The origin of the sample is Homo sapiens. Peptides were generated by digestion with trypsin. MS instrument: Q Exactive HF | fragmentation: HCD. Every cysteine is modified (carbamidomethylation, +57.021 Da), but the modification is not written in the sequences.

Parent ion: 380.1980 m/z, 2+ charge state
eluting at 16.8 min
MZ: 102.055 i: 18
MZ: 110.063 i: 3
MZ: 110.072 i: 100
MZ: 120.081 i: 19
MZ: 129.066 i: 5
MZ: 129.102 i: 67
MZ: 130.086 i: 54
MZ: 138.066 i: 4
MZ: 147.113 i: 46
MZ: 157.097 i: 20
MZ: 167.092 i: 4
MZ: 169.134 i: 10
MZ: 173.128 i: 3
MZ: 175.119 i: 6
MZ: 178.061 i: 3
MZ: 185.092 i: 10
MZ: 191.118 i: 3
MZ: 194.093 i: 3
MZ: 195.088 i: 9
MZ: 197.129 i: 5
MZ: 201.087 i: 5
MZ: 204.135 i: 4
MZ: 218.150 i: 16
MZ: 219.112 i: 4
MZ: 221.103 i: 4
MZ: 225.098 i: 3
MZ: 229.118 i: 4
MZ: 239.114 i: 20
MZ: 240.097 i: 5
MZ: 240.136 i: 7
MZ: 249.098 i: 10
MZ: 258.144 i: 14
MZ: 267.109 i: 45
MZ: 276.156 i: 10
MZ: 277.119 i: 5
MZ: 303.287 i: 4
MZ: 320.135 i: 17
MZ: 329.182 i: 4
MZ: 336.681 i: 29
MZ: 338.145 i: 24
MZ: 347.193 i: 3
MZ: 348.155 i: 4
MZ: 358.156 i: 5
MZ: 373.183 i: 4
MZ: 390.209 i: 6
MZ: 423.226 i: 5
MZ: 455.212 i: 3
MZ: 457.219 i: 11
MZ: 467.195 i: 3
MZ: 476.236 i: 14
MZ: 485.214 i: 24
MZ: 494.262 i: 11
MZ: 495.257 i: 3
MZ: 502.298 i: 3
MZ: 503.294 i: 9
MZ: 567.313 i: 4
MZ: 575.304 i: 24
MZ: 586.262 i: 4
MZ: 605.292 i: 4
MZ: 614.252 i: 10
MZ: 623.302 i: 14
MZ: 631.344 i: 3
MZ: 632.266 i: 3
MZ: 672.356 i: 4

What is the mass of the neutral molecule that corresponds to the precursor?
The value is 758.381 Da, the product of (m/z − 1.00728) and 2.

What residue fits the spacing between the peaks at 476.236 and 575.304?
Measured gap 99.068 versus residue mass 99.068: a match to valine (V).

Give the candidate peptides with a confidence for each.
SPVEEAK (0.99)

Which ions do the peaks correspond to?
147.113 is y1 +K, 218.150 is y2 +A, 347.193 is y3 +E, 476.236 is y4 +E, 575.304 is y5 +V, 672.356 is y6 +P, 336.681 is y6 2+, 185.092 is b2 +SP, 129.102 is y1-H2O, 130.086 is y1-NH3, 329.182 is y3-H2O, 157.097 is a2, 455.212 is internal-PVEE, 102.055 is E immonium